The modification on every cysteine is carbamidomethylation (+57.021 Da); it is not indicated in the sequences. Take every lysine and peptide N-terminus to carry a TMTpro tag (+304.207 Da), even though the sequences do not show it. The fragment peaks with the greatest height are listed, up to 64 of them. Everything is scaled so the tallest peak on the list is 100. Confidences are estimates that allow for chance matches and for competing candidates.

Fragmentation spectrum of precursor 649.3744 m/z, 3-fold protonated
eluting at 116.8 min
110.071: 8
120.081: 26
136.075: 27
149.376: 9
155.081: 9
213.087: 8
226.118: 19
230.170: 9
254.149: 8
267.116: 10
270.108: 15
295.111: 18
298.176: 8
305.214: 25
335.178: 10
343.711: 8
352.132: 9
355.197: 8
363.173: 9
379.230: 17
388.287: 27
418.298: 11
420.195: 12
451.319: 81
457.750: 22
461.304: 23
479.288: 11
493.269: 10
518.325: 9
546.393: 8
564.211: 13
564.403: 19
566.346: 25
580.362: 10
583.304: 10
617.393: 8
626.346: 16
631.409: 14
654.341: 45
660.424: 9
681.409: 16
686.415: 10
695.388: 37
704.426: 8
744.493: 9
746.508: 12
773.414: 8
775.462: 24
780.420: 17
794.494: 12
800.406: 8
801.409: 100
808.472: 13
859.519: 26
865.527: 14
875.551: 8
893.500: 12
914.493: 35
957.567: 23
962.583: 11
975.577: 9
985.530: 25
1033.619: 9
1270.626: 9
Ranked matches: {"QLASALSYLEDK": "95%"}
PTMs: only the fixed ones | Calculated monoisotopic mass: 1945.1017 Da | Mass error: -0.2 ppm | Matched intensity: 26% | From protein: Tyrosine-protein kinase JAK1 (JAK1, P23458) | Location: 697-708 | Taxon: Homo sapiens | Order not shown by the fragments: Q1-A3, L6-S7
Fragment annotation: 136.075 (Y immonium); 305.214 (intact tag); 451.319 (y1); 566.346 (y2); 617.393 (b3); 686.415 (b4-18); 695.388 (y3); 704.426 (b4); 775.462 (b5); 808.472 (y4); 957.567 (b7-18); 975.577 (b7)

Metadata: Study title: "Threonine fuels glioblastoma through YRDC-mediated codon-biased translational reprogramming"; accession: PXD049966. The sample originates from Homo sapiens. Experimental condition: strain: GSC456; material: glioblastoma stem cells; health: glioblastoma; fraction: 04. The proteins underwent trypsin digestion. Instrument used: Orbitrap Fusion Lumos. Fragmentation used: HCD.